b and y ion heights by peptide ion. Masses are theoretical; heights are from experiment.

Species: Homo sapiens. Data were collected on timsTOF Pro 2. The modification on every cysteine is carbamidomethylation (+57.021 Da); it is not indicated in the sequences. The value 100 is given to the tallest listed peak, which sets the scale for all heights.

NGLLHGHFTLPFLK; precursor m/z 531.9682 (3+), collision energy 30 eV
(1090.579,57) b10
(1059.599,38) y9
(1002.577,49) y8
(876.448,75) b8
(865.518,46) y7
(740.427,68) y13++
(729.379,56) b7
(718.450,32) y6
(655.374,86) y11++
(617.402,38) y5
(598.832,100) y10++
(504.318,58) y4
(407.265,44) y3
(365.193,80) b7++
(252.663,83) y4++

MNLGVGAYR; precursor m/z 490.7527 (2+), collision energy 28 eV
(849.458,40) y8
(735.415,77) y7
(622.331,100) y6
(572.286,30) b6
(565.309,35) y5
(515.265,36) b5
(466.241,96) y4
(359.175,36) b3
(338.182,47) y2
(246.091,60) b2

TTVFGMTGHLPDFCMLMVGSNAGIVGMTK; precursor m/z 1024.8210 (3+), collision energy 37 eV
(1269.586,47) b24++
(1264.639,100) y13
(1184.533,97) b22++
(1034.530,56) y11
(904.912,74) b16++
(890.476,73) y9
(436.222,97) y4

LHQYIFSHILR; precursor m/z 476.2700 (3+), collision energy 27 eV
(1048.594,64) y8
(885.531,93) y7
(772.446,65) y6
(655.356,76) b5
(625.378,69) y5
(542.272,83) b4
(538.346,88) y4
(524.801,89) y8++
(443.269,24) y7++
(379.209,100) b3
(313.193,81) y5++

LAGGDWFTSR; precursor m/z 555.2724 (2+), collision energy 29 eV
(996.453,44) y9
(925.416,100) y8
(868.395,23) y7
(696.346,30) y5
(510.267,45) y4
(363.199,51) y3

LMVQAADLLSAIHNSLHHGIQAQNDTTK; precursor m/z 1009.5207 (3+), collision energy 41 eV
(1391.715,72) y26++
(1278.152,65) y24++
(1242.633,8) y23++
(1207.115,79) y22++
(1125.594,66) b21++
(1093.059,68) y20++
(1042.560,47) b10
(955.528,54) b9
(907.983,100) b17++
(729.360,44) b7
(675.331,63) y12++
(614.333,35) b6
(606.802,77) y11++
(578.278,75) y5
(543.296,55) b5
(472.259,61) b4
(344.200,16) b3
(245.132,74) b2

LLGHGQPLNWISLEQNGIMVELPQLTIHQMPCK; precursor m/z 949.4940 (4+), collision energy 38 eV
(1441.765,22) b26++
(1429.795,14) b13
(1352.681,33) y11
(1283.645,53) y22++
(1229.679,49) b11
(1183.587,48) y20++
(1127.570,53) y9
(1119.066,42) y19++
(1116.595,29) b10
(1055.036,73) y18++
(986.026,63) b18++
(929.484,74) b17++
(913.438,48) y7
(912.962,100) y15++
(900.973,59) b16++
(816.473,10) b8
(779.922,74) b14++
(733.386,62) y12++
(676.844,85) y11++
(658.859,86) b12++
(615.343,53) b11++
(606.336,31) b6
(558.801,39) b10++
(421.256,40) b4
(408.740,61) b8++

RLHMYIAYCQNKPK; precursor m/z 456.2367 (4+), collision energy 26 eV
(937.456,26) y7
(885.476,33) b7
(774.393,47) y6
(701.355,24) b5
(614.362,73) y5
(538.292,42) b4
(407.723,86) b6++
(407.251,48) b3
(351.181,100) b5++

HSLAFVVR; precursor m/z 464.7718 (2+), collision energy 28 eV
(791.477,82) y7
(754.425,41) b7
(704.445,67) y6
(655.356,29) b6
(591.361,100) y5
(556.288,42) b5
(520.324,38) y4
(409.219,44) b4
(373.256,55) y3

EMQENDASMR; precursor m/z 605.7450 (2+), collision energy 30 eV
(1081.440,25) y9
(950.400,45) y8
(822.341,77) y7
(818.299,44) b7
(693.298,100) y6
(579.255,12) y5
(464.229,75) y4
(393.191,78) y3
(306.159,98) y2
(261.090,57) b2

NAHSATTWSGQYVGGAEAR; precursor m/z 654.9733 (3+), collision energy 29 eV
(1304.565,50) b12
(1141.502,48) b11
(1094.522,26) y11
(1013.444,12) b10
(1007.490,77) y10
(956.422,25) b9
(889.416,78) y17++
(869.390,59) b8
(822.410,43) y8
(730.831,62) b14++
(683.311,48) b7
(659.347,46) y7
(652.786,50) b12++
(582.263,56) b6
(571.255,71) b11++
(560.279,61) y6
(504.249,21) y10++
(503.257,65) y5
(481.215,79) b5
(478.715,100) b9++
(446.236,52) y4
(435.199,76) b8++
(411.709,73) y8++
(375.199,11) y3
(246.156,55) y2

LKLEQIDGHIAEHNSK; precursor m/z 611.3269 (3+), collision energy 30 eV
(1220.602,38) y11
(840.483,27) b7
(798.410,59) y7
(795.897,89) y14++
(739.355,44) y13++
(685.326,64) y6
(614.289,31) y5
(612.372,30) b5
(610.805,61) y11++
(574.327,100) b10++
(348.188,60) y3

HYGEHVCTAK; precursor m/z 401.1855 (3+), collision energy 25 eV
(723.321,53) b6
(624.253,53) b5
(578.297,64) y5
(487.194,63) b4
(479.228,45) y4
(451.213,60) y8++
(362.164,100) b6++
(319.198,25) y3
(312.630,56) b5++

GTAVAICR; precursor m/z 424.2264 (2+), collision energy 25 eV
(689.376,72) y6
(618.339,70) y5
(519.271,100) y4
(513.303,100) b6
(448.234,87) y3
(400.219,57) b5